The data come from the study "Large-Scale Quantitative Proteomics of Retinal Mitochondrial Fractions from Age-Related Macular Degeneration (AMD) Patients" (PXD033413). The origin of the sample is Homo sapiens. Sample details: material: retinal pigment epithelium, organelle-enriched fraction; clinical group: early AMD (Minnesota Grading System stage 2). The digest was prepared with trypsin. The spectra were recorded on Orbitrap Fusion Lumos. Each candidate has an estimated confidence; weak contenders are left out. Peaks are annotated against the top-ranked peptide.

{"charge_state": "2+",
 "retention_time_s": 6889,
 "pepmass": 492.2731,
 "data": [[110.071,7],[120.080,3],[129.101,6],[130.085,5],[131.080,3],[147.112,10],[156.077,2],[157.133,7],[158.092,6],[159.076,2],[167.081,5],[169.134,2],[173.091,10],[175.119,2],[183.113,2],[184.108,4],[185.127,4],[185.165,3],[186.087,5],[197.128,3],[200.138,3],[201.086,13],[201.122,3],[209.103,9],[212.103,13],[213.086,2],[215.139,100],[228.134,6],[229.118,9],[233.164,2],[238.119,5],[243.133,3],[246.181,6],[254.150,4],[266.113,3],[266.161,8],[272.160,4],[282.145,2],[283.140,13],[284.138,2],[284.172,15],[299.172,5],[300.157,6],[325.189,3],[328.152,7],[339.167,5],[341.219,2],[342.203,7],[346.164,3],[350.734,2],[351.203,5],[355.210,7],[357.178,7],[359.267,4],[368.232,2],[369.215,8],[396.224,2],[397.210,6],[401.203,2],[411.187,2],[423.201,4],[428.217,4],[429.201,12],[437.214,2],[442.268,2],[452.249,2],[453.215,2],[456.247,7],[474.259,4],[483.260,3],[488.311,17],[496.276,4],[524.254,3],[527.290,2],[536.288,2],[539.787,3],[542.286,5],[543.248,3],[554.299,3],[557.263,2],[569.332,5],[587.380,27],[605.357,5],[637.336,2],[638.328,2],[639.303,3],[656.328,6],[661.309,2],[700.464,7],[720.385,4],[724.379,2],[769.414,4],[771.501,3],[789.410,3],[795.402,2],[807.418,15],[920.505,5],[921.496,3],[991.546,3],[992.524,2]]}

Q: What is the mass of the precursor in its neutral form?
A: It is 982.532 Da, since (m/z − 1.00728) × 2 gives that value.

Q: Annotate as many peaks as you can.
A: y2 = 215.14, y4 = 442.27, b2 = 201.09, b3 = 300.16, b4 = 429.20, b5 = 542.29, b6 = 656.33, b7 = 769.41, y2-H2O = 197.13, b3-H2O = 282.15, b4-H2O = 411.19, b6-NH3 = 639.30, a2 = 173.09, a3 = 272.16, a4 = 401.20, int. NIP = 325.19, int. EIN-H2O = 339.17, int. INI = 341.22, int. VEI = 342.20, int. EIN = 357.18, int. VEIN = 456.25

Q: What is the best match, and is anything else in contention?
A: AEVEINIPV
Probability: 98%

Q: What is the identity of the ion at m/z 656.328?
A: The annotation at m/z 656.328 is b6, which stands for the first 6 residues (AEVEIN), charge 1+.